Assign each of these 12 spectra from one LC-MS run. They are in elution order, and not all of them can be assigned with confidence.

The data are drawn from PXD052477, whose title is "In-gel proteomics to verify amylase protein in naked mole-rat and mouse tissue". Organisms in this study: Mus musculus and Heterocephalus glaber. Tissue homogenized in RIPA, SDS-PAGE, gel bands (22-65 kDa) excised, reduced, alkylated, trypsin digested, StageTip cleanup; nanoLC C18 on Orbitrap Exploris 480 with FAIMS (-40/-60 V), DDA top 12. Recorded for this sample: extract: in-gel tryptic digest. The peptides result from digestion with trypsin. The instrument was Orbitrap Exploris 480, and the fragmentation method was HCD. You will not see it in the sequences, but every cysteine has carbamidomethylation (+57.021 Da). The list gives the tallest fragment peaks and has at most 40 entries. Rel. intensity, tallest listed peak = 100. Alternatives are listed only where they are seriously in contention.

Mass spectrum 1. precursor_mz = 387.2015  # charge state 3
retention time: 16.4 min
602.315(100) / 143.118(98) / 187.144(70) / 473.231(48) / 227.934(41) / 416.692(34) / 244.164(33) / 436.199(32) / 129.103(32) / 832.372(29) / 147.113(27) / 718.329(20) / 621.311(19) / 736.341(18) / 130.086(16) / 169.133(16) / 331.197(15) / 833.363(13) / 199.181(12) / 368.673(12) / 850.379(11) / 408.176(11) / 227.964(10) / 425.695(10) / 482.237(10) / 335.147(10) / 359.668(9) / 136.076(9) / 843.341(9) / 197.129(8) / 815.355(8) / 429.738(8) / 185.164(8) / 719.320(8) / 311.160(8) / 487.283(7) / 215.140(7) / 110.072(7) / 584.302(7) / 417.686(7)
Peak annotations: a(2)+ at 187.144 | b(2)-H2O+ at 197.129 | b(2)+ at 215.140 | y(5)++ at 311.160 | y(2)+ at 335.147 | y(6)++ at 359.668 | y(7)-NH3++ at 408.176 | y(7)++ at 416.692 | y(3)+ at 436.199 | y(8)++ at 473.231 | y(5)+ at 621.311 | y(6)+ at 718.329 | y(7)-NH3+ at 815.355 | y(7)+ at 832.372
Peptide: TILNN(-17.03)GKTCR
Match confidence: moderate
Not ruled out: none found

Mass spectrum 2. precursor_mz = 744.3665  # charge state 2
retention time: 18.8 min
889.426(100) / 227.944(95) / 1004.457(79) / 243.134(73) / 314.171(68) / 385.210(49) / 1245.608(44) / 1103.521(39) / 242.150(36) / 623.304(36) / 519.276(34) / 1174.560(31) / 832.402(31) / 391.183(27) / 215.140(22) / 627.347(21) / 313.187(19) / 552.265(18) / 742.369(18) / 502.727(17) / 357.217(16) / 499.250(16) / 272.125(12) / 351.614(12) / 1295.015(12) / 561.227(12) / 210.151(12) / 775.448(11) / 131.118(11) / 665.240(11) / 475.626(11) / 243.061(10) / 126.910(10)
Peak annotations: a(2)+ at 215.140 | internal AAV at 242.150 | b(2)+ at 243.134 | internal Q(+0.98)AA at 272.125 | b(3)+ at 314.171 | b(4)+ at 385.210 | y(3)+ at 391.183 | y(9)++ at 502.727 | y(4)+ at 519.276 | y(10)++ at 552.265 | y(12)++ at 623.304 | y(7)+ at 832.402 | y(8)+ at 889.426 | y(9)+ at 1004.457 | y(10)+ at 1103.521 | y(11)+ at 1174.560 | y(12)+ at 1245.608
Peptide: LQ(+0.98)AAVDGPTDKKDE
Match confidence: high
Not ruled out: none found

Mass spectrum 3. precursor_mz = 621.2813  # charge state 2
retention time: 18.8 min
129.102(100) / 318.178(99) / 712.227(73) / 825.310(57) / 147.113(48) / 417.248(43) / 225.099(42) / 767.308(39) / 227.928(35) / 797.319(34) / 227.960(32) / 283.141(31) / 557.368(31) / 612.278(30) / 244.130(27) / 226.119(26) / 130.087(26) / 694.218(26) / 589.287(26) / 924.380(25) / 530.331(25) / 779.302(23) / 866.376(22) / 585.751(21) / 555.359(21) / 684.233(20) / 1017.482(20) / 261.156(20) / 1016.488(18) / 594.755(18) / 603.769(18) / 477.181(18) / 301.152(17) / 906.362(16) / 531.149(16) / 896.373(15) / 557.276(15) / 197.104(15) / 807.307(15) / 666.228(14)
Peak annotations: y(1)-H2O+ at 129.102 | y(1)-NH3+ at 130.087 | y(1)+ at 147.113 | a(2)+ at 197.104 | b(2)+ at 225.099 | y(2)-NH3+ at 244.130 | y(2)+ at 261.156 | y(3)-NH3+ at 301.152 | y(3)+ at 318.178 | y(4)+ at 417.248 | y(5)+ at 530.331 | b(5)-H2O+ at 531.149 | prec-H2O++ at 612.278 | a(6)+ at 684.233 | b(6)-H2O+ at 694.218 | b(6)+ at 712.227 | a(7)+ at 797.319 | b(7)-H2O+ at 807.307 | b(7)+ at 825.310 | b(8)-H2O+ at 906.362 | b(8)+ at 924.380
Peptide: SHGQDYLVGNK, carrying an aluminium ion in place of three protons (+23.958 Da) at an undetermined site
Match confidence: high
Not ruled out: none found

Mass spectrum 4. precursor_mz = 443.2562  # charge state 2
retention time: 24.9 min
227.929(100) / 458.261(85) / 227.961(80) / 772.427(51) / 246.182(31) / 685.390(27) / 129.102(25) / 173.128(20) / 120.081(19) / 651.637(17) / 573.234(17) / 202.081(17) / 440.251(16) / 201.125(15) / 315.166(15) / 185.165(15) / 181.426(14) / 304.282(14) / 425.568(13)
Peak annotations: y(1)-H2O+ at 129.102 | a(2)+ at 173.128 | b(2)+ at 201.125 | internal SN at 202.081 | y(2)+ at 246.182 | b(3)+ at 315.166 | y(4)-H2O+ at 440.251 | y(4)+ at 458.261 | y(6)+ at 685.390 | y(7)+ at 772.427
Peptide: ISNLPN(+0.98)VK
Match confidence: very high
Not ruled out: none found

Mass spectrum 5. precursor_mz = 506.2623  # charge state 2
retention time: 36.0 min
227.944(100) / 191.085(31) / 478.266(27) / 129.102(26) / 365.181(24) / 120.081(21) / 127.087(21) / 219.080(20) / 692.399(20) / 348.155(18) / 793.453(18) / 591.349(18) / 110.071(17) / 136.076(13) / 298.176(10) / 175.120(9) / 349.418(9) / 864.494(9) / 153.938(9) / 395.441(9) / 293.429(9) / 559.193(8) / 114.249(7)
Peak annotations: y(1)-H2O+ at 129.102 | a(2)+ at 191.085 | b(2)+ at 219.080 | y(2)-NH3+ at 348.155 | y(2)+ at 365.181 | y(3)+ at 478.266 | y(4)+ at 591.349 | y(5)+ at 692.399 | y(6)+ at 793.453
Peptide: M(+15.99)ATTLLW(+31.99)K
Match confidence: high
Not ruled out: none found

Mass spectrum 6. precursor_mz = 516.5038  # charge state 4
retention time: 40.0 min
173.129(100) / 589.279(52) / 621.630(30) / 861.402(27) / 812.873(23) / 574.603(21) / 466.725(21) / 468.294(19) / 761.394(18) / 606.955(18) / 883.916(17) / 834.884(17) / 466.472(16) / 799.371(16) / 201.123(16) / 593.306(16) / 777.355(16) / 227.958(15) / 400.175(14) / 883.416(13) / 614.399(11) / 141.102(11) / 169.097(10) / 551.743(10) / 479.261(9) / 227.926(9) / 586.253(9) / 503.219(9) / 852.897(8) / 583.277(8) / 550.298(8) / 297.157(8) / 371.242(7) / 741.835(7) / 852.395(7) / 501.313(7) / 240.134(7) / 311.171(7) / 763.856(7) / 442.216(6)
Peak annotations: a(2)+ at 173.129 | b(2)+ at 201.123 | internal PAA at 240.134 | y(5)++ at 297.157 | internal PAAA at 311.171 | y(20)++++ at 466.472 | y(20)++++ isotope at 466.725 | internal PPAAAA at 479.261 | y(11)++ at 586.253 | y(5)+ at 593.306 | y(7)+ at 761.394 | y(16)++ at 763.856 | y(17)++ at 799.371 | y(18)++ at 834.884 | y(19)++ at 883.416 | y(19)++ isotope at 883.916
Peptide: SLPPAAAAAAATAAEPAPAYSR plus a calcium ion in place of two protons (+37.947 Da), site not determined
Match confidence: low
Not ruled out: none found

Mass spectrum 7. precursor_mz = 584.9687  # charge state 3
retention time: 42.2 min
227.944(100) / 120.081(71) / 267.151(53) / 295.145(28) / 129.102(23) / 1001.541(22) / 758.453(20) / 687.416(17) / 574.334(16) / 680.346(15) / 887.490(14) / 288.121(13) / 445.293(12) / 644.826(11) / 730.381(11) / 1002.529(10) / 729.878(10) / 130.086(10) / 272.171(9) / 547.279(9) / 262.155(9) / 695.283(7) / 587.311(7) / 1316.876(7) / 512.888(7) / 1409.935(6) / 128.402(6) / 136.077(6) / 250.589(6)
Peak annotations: F immonium at 120.081 | a(2)+ at 267.151 | internal AN(+0.98)T at 288.121 | b(2)+ at 295.145 | y(4)+ at 445.293 | y(5)+ at 574.334 | y(11)++ at 587.311 | y(12)++ at 644.826 | y(13)++ at 680.346 | y(6)+ at 687.416 | y(14)++ at 729.878 | y(14)++ isotope at 730.381 | y(7)+ at 758.453 | y(8)+ at 887.490 | y(9)+ at 1001.541
Peptide: FFVAN(+0.98)TANEALEAAKR
Match confidence: very high
Not ruled out: none found

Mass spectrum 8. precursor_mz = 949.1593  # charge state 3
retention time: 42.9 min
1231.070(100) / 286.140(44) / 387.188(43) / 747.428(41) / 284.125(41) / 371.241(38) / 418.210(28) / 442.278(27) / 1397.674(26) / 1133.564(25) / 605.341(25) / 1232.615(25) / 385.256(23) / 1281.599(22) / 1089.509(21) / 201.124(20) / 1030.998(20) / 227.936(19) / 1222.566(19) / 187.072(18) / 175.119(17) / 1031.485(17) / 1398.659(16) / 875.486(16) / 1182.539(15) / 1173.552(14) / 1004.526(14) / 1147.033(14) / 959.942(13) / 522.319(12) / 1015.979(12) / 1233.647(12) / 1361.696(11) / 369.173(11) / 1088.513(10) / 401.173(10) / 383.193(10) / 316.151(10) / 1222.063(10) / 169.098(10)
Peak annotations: b(2)+ at 169.098 | y(1)+ at 175.119 | b(3)+ at 284.125 | internal ADV at 286.140 | b(4)+ at 383.193 | y(3)+ at 385.256 | y(4)+ at 522.319 | y(6)+ at 747.428 | y(7)+ at 875.486 | y(8)+ at 1004.526 | y(9)+ at 1133.564 | y(11)+ at 1361.696
Peptide: PADVSKW(+3.99)TGPLSLQEVEEQPQHPLR
Match confidence: moderate
Not ruled out: none found

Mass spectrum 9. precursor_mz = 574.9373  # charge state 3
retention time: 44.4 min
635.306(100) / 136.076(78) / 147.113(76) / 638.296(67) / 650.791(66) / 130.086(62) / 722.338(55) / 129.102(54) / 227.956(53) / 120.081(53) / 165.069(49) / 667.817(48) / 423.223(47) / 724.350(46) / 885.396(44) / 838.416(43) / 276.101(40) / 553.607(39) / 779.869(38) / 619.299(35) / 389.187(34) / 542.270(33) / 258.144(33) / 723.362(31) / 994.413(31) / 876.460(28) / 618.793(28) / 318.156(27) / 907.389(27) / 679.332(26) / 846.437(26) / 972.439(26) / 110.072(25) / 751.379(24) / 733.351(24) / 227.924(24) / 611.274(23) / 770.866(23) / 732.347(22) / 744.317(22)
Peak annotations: -
Peptide: none found

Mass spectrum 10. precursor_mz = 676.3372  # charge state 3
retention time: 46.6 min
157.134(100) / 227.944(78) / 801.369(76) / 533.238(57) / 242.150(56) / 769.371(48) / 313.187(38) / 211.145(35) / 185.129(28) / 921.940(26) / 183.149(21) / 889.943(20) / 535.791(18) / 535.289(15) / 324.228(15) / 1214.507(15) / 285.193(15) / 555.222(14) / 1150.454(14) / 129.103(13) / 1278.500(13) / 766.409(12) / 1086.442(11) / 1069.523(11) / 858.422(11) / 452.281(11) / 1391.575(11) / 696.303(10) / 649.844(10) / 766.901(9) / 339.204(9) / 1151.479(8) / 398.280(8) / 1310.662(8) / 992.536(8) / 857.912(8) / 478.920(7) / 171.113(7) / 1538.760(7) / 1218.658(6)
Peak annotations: y(1)-H2O+ at 129.103 | a(2)+ at 157.134 | internal IG at 171.113 | internal IP-CO at 183.149 | b(2)+ at 185.129 | internal IP at 211.145 | b(3)+ at 242.150 | a(4)+ at 285.193 | b(4)+ at 313.187 | internal IPL at 324.228 | internal GAIP at 339.204 | y(4)+ at 533.238 | y(11)++ at 696.303 | y(13)-CH4SO++ at 769.371 | y(13)++ at 801.369 | y(14)++ at 857.912 | y(16)-CH4SO++ at 889.943 | y(16)++ at 921.940 | y(9)+ at 1150.454 | y(10)-CH4SO+ at 1214.507 | y(10)+ at 1278.500
Peptide: AIGAIPLIQGEYM(+15.99)VPCEK with a sodium ion in place of a proton (+21.982 Da) (unlocalised)
Match confidence: low
Not ruled out: none found

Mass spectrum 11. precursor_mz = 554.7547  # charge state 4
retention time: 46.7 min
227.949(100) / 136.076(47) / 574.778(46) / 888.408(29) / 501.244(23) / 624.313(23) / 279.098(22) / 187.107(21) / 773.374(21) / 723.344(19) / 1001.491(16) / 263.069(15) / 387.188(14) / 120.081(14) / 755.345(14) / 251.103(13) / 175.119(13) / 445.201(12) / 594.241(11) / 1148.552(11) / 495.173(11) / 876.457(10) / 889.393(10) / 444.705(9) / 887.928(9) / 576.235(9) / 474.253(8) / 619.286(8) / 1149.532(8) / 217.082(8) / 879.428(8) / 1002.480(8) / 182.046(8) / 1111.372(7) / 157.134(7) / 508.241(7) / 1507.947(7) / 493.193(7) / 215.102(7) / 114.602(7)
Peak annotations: F immonium at 120.081 | Y immonium at 136.076 | y(1)+ at 175.119 | internal DV-CO at 187.107 | internal DV at 215.102 | internal DT at 217.082 | a(2)+ at 251.103 | internal DM(+15.99) at 263.069 | b(2)+ at 279.098 | y(5)++ at 387.188 | y(6)++ at 444.705 | b(4)+ at 493.193 | y(7)++ at 501.244 | y(8)++ at 574.778 | b(5)-H2O+ at 576.235 | b(5)+ at 594.241 | y(4)-NH3+ at 619.286 | y(9)++ at 624.313 | y(11)-CH4SO++ at 723.344 | y(11)++ at 755.345 | y(5)+ at 773.374 | y(8)+ at 1148.552
Peptide: YDVDTLDM(+15.99)VFLDHW(+31.99)KDR
Match confidence: high
Not ruled out: none found

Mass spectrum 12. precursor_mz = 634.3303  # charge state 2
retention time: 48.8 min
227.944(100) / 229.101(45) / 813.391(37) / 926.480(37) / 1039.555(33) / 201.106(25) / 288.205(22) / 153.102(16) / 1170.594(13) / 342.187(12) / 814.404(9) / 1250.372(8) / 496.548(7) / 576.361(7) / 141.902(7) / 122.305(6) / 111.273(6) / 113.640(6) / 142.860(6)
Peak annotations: a(2)+ at 201.106 | b(2)+ at 229.101 | y(2)+ at 288.205 | b(3)+ at 342.187 | y(6)+ at 813.391 | y(7)+ at 926.480 | y(8)+ at 1039.555 | y(9)+ at 1170.594
Peptide: PMILGYW(+3.99)DLR
Match confidence: high
Not ruled out: none found